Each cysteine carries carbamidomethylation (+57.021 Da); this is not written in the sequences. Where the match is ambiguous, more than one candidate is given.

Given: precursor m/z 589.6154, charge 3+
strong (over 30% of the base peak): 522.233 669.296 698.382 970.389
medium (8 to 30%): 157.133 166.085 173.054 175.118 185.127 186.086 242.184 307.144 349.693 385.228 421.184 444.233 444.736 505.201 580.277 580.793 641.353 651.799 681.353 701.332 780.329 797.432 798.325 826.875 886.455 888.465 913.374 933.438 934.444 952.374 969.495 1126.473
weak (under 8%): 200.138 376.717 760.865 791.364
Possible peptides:
- LKEAAQGVGDEFTNCK (99%)
PTMs: only the fixed ones | Elemental formula: C74H119N21O27S | Mass error: -3.5 ppm | Backbone bonds with an ion: 10 of 15
Ions assigned: 173.054 int. GD; 186.086 int. QG; 242.184 b2; 307.144 y2; 349.693 b7 2+; 421.184 y3; 505.201 y4-NH3; 522.233 y4; 641.353 b6; 669.296 y5; 681.353 b7-NH3; 698.382 b7; 780.329 y6-H2O; 913.374 y7; 952.374 y8-H2O; 969.495 b10; 970.389 y8; 1126.473 y10

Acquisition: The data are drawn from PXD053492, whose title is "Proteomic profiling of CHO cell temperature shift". The sample material stems from Cricetulus griseus. Sample details: strain: CHO-K1 (monoclonal antibody producing); material: cells; medium: SFM-II; treatment: 37 °C (no shift). Enzyme used for proteolysis: trypsin. MS/MS on Orbitrap Eclipse, fragmentation by HCD.